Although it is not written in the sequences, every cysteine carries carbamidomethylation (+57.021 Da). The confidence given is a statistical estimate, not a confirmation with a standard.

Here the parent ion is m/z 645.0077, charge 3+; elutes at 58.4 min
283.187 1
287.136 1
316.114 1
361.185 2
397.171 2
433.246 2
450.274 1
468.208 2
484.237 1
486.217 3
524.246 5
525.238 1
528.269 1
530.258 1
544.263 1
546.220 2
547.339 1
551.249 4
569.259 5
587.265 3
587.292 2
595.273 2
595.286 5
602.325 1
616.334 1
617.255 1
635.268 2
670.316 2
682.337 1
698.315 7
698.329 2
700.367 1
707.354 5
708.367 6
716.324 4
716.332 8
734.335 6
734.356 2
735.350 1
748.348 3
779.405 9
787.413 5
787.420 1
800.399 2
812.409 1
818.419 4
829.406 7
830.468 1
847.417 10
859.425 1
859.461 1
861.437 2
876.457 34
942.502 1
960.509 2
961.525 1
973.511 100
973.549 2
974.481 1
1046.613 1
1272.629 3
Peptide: EGEVATFLIPPALAYGER
Confidence: 99%
Close rivals: n/a
Chemical formula: C89H137N21O27 | Calculated monoisotopic mass: 1931.9993 Da | Precursor mass error: +1.0 ppm | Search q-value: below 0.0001 | Organism: Chryseobacterium nematophagum
Fragment ions:
283.187 1 none
287.136 1 y2-NH3
316.114 1 b3
361.185 2 y3
397.171 2 b4-H2O
433.246 2 internal ATFL
450.274 1 internal PPALA
468.208 2 b5-H2O
484.237 1 none
486.217 3 b5
524.246 5 y4
525.238 1 none
528.269 1 none
530.258 1 none
544.263 1 none
546.220 2 none
547.339 1 none
551.249 4 none
569.259 5 b6-H2O
587.265 3 b6
587.292 2 none
595.273 2 none
595.286 5 y5
602.325 1 none
616.334 1 none
617.255 1 none
635.268 2 none
670.316 2 none
682.337 1 none
698.315 7 none
698.329 2 none
700.367 1 none
707.354 5 none
708.367 6 y6
716.324 4 b7-H2O
716.332 8 none
734.335 6 b7
734.356 2 none
735.350 1 none
748.348 3 none
779.405 9 y7
787.413 5 none
787.420 1 none
800.399 2 none
812.409 1 none
818.419 4 none
829.406 7 b8-H2O
830.468 1 none
847.417 10 b8
859.425 1 y8-NH3
859.461 1 none
861.437 2 none
876.457 34 y8
942.502 1 b9-H2O
960.509 2 b9
961.525 1 none
973.511 100 y9
973.549 2 none
974.481 1 none
1046.613 1 none
1272.629 3 none

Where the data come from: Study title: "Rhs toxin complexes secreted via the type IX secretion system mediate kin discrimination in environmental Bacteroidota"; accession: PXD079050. The sample analysed here came from Chryseobacterium nematophagum. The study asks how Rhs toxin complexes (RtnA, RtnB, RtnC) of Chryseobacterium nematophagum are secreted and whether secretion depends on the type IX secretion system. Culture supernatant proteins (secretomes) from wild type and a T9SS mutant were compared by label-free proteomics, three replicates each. Sample conditions: material: culture supernatant (secreted proteins); time: overnight culture; extract: TCA precipitation. The peptides result from digestion with trypsin. Instrument of acquisition: timsTOF HT.